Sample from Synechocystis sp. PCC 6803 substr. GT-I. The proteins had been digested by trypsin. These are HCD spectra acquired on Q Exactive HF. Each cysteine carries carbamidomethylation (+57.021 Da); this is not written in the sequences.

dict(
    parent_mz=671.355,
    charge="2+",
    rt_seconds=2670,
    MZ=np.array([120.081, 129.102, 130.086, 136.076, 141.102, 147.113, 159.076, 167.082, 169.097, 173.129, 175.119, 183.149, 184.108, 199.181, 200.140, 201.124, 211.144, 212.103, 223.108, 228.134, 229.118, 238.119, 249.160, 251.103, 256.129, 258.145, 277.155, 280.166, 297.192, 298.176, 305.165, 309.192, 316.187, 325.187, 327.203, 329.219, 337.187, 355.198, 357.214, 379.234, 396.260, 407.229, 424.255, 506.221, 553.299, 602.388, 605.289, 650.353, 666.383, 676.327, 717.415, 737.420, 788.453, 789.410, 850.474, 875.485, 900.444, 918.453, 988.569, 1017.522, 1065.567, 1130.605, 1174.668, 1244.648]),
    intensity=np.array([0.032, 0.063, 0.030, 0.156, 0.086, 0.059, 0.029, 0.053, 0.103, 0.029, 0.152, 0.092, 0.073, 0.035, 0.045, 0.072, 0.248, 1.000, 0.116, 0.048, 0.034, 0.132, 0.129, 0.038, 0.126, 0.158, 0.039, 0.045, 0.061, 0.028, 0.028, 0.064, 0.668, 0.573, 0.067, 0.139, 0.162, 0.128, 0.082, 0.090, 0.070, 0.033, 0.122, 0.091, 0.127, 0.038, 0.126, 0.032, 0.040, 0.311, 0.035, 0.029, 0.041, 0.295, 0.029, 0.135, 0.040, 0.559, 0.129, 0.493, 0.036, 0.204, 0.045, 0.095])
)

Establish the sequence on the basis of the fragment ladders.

Precursor m/z 671.355, charge 2+, neutral mass 1340.695 Da.

y ladder (C-terminus first), start = water + proton (19.018):
y1 175.119: +156.101 = R
y ion 506.221: +331.102 = a stretch of undetermined residues
y ion 605.289: +99.068 = V
y ion 676.327: +71.038 = A
y ion 789.410: +113.083 = L/I
y ion 918.453: +129.043 = E
y ion 1017.522: +99.069 = V
y ion 1130.605: +113.083 = L/I
y ion 1244.648: +114.043 = N
From the last y ion to the intact peptide (MH+): 97.05 = P

Take a proton (1.007) as the start and read the b series from the N-terminus:
b2 212.103: +211.096 = a gap that may be N + P (this step gives no order)
b3 325.187: +113.084 = L/I
b4 424.255: +99.068 = V
b5 553.299: +129.044 = E
b6 666.383: +113.084 = L/I
b7 737.420: +71.037 = A

Together the steps give PNLVELAV(331.102 Da)R, with each open stretch written as its mass. Each L may be isoleucine.

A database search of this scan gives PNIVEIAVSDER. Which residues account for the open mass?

Gap 331.102 -> SDE (331.102)
The peptide's calculated mass is 1340.694 Da.

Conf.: confident
Explained peaks:
175.119,y1
506.221,y4
605.289,y5
676.327,y6
789.410,y7
918.453,y8
1017.522,y9
1130.605,y10
1244.648,y11
212.103,b2
325.187,b3
424.255,b4
553.299,b5
666.383,b6
737.420,b7
900.444,y8-H2O
407.229,b4-NH3
184.108,a2
297.192,a3
396.260,a4
200.140,internal NI-CO
201.124,internal VE-CO
228.134,internal NI
229.118,internal VE
258.145,internal AVS
327.203,internal NIV